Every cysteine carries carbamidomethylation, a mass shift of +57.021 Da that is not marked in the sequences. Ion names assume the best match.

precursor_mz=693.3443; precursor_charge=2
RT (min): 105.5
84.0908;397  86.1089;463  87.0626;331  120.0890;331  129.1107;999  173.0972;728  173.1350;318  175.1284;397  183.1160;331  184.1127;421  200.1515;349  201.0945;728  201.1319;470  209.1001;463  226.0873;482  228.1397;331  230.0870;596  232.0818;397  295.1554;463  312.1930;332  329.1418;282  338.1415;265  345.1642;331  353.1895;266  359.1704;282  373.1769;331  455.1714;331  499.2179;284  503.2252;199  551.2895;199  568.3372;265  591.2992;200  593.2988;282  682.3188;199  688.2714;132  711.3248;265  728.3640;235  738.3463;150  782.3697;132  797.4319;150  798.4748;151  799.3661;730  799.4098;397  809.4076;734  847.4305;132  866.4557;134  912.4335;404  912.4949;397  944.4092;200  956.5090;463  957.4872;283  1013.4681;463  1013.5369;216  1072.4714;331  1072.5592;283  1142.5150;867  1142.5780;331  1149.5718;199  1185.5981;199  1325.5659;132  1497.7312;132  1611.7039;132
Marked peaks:
373.1769,b3
568.3372,y4
711.3248,y5-NH3
728.3640,y5
782.3697,y6-NH3
799.4098,y6
912.4949,y7
1013.5369,y8
1142.5780,y9
Proposed sequence: DKETLACFFVR
Chance of being right: 90%
Elemental formula: C62H96N16O18S
Precursor error: -5.0 ppm
Explained intensity: 12%
Bonds covered: 6 of 10
Source protein: Proline--tRNA ligase (proS, P56124)
Location: 289-299
Protein's organism: Helicobacter pylori
Order not fixed by the main ion series: D1-K2, F8-R11

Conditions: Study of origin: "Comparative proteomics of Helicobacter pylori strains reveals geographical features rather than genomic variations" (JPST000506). Experimental condition: organism: Helicobacter pylori. Cleavage enzyme: trypsin.